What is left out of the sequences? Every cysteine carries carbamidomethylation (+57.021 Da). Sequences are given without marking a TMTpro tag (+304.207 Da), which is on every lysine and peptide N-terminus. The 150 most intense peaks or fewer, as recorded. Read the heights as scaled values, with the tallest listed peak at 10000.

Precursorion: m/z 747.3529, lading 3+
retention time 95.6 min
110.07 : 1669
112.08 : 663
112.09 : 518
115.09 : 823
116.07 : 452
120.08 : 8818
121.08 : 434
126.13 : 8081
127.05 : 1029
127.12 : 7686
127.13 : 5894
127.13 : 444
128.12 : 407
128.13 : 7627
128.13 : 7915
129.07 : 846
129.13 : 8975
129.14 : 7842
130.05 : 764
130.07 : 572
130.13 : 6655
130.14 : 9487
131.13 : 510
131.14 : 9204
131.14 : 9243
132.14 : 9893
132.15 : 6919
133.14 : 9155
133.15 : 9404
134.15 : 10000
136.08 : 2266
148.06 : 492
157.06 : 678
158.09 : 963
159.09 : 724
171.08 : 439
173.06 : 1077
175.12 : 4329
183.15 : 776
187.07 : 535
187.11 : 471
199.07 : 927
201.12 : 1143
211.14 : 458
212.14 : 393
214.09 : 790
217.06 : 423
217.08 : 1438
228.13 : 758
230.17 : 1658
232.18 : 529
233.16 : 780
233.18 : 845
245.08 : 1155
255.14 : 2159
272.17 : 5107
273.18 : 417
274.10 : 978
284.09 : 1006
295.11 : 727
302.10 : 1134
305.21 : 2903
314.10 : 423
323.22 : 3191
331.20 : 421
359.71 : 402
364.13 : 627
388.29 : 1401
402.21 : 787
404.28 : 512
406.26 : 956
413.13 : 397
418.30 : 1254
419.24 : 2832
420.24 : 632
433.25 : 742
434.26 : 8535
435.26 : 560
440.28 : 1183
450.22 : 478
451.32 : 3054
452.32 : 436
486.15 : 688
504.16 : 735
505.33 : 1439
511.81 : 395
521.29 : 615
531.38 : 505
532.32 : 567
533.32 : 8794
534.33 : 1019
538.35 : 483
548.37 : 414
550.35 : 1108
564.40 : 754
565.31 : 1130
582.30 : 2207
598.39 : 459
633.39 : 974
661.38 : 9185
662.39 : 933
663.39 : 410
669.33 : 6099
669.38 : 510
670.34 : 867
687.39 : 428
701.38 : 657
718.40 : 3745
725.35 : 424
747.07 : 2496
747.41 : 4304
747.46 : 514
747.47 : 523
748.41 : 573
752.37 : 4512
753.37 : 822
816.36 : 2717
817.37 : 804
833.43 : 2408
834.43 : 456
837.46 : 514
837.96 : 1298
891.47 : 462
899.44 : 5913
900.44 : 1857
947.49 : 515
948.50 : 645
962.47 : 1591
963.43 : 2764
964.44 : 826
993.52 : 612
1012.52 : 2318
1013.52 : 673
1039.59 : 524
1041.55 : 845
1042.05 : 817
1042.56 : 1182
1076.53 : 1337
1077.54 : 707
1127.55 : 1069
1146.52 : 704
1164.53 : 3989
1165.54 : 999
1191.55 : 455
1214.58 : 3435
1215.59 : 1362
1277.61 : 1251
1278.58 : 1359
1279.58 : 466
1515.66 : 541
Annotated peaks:
m/z 175.12: y1
m/z 272.17: y2
m/z 419.24: y3
m/z 582.30: y4
m/z 669.33: y5
m/z 816.36: y6
m/z 963.43: y7
m/z 1076.53: y8
m/z 1191.55: y9
m/z 1278.58: y10
m/z 434.26: b1
m/z 533.32: b2
m/z 661.38: b3
m/z 718.40: b4
m/z 833.43: b5
m/z 962.47: b6
m/z 1164.53: b8
m/z 1277.61: b9
m/z 158.09: y1-NH3
m/z 255.14: y2-NH3
m/z 402.21: y3-NH3
m/z 752.37: y6-CH4SO
m/z 899.44: y7-CH4SO
m/z 1012.52: y8-CH4SO
m/z 1127.55: y9-CH4SO
m/z 1214.58: y10-CH4SO
m/z 701.38: b4-NH3
m/z 1146.52: b8-H2O
m/z 406.26: a1
m/z 505.33: a2
m/z 633.39: a3
m/z 173.06: int GN[Deamidated]
m/z 199.07: int ES-H2O
m/z 217.08: int ES
m/z 228.13: int VQ
m/z 245.08: int N[Deamidated]E
m/z 284.09: int GN[Deamidated]E-H2O
m/z 295.11: int FM[Oxidation]
m/z 302.10: int GN[Deamidated]E
m/z 112.09: immonium R-NH3
m/z 120.08: immonium F
m/z 136.08: immonium Y
m/z 305.21: intact tag
m/z 126.13: reporter ion
m/z 127.12: reporter ion
m/z 127.13: reporter ion
m/z 127.13: reporter ion
m/z 128.12: reporter ion
m/z 128.13: reporter ion
m/z 128.13: reporter ion
m/z 129.13: reporter ion
m/z 129.14: reporter ion
m/z 130.13: reporter ion
m/z 130.14: reporter ion
m/z 131.13: reporter ion
m/z 131.14: reporter ion
m/z 131.14: reporter ion
m/z 132.14: reporter ion
m/z 132.15: reporter ion
m/z 133.14: reporter ion
m/z 133.15: reporter ion
m/z 134.15: reporter ion
m/z 121.08: immonium F M+1
m/z 273.18: y2 M+1
m/z 420.24: y3 M+1
m/z 435.26: b1 M+1
m/z 534.33: b2 M+1
m/z 662.39: b3 M+1
m/z 663.39: b3 M+2
m/z 670.34: y5 M+1
m/z 753.37: y6-CH4SO M+1
m/z 817.37: y6 M+1
m/z 834.43: b5 M+1
m/z 900.44: y7-CH4SO M+1
m/z 1013.52: y8-CH4SO M+1
m/z 1077.54: y8 M+1
m/z 1165.54: b8 M+1
m/z 1215.59: y10-CH4SO M+1
m/z 1279.58: y10 M+1
Top candidate: EVQGN[Deamidated]ESDLFM[Oxidation]SYFPR, probability 99%
Modifications: deamidation on N5 and oxidation on M11; Chemical formula: C93[13C]7H147N21[15N]2O33S; Explained intensity: 82%; Bonds covered: 15 of 15; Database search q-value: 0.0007; Neutral mass: 2239.037 Da

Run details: Source organism: Homo sapiens. enzyme=trypsin. Data were collected with HCD fragmentation on Orbitrap Exploris 480.